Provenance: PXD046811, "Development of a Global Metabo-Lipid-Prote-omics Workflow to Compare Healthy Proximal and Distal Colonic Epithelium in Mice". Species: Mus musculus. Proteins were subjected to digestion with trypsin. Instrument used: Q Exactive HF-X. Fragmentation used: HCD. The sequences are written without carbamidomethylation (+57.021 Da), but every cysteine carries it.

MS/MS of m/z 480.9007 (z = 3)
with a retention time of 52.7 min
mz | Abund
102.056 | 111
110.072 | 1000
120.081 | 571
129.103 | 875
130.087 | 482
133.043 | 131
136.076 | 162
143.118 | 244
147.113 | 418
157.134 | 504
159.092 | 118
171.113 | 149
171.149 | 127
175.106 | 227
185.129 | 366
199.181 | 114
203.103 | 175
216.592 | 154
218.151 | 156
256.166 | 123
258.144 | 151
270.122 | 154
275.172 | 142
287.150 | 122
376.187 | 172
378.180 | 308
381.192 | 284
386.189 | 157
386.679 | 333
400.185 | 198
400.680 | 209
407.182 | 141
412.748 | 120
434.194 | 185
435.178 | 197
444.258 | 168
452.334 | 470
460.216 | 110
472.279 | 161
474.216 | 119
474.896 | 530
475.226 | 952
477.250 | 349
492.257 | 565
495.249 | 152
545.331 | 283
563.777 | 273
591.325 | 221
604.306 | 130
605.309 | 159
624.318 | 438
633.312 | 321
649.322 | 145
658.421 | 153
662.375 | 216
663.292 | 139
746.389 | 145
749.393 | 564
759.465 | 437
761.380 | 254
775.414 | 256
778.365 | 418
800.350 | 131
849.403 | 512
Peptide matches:
#1 QWHVEHFVCAK 0.99
Elemental formula: C66H93N19O16S | Bonds covered: 8 of 10 | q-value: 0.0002 | Stretches of unproven order: Q1-W2, V4-E5
Identified fragments: 102.056 (immonium E); 110.072 (immonium H); 120.081 (immonium F); 129.103 (y1-18); 130.087 (y1-17); 133.043 (immonium C(cam)); 147.113 (y1); 159.092 (immonium W); 218.151 (y2); 287.150 (a2); 376.187 (y9(3+)); 378.180 (y3); 381.192 (y6(2+)); 400.185 (b6-18(2+)); 400.680 (b6-17(2+)); 434.194 (b3-18); 435.178 (b3-17); 474.216 (b7-17(2+)); 474.896 (precursor-18(3+)); 475.226 (precursor-17(3+)); 477.250 (y4); 495.249 (y8(2+)); 563.777 (y9(2+)); 624.318 (y5); 663.292 (b5-17); 761.380 (y6); 800.350 (b6-17)